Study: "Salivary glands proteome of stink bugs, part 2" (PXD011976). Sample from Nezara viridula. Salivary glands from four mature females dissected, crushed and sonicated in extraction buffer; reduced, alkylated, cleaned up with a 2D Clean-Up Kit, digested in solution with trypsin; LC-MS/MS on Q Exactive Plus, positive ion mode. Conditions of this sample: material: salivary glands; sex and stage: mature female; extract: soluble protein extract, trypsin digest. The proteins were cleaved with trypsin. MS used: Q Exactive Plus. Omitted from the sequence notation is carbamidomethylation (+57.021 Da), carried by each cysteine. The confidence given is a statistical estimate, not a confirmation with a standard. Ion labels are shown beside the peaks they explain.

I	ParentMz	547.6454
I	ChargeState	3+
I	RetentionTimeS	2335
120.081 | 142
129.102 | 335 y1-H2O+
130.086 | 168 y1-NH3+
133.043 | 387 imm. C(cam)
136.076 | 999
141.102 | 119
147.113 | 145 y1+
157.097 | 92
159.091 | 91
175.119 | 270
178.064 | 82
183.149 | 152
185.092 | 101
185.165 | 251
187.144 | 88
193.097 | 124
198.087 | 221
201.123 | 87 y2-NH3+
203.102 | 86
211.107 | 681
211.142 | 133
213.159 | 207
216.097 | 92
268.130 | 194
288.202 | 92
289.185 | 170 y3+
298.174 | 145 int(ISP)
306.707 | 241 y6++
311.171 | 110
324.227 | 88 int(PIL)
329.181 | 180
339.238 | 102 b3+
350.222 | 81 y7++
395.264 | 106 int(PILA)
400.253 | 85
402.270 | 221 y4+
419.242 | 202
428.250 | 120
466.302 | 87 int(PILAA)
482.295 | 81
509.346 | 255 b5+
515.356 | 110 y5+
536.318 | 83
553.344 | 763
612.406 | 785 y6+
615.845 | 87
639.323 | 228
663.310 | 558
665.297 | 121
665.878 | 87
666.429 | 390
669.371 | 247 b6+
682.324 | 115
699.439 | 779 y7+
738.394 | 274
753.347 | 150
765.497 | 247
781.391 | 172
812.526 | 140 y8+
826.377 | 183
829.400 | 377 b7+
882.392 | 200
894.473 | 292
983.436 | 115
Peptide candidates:
1. KPIGLCCISPILAAK - confident
Modifications: only the fixed ones | Molecular formula: C73H129N19O19S2 | Calculated monoisotopic mass: 1639.9154 Da | Precursor error: -0.6 ppm | Matched intensity: 36% | Protein match: ES1 protein (NEZAVI_LOCUS9883, A0A9P0HFJ1) | Protein positions: 158-172 | Protein's organism: Nezara viridula | Residues the ladder does not order: K1-I3, G4-L5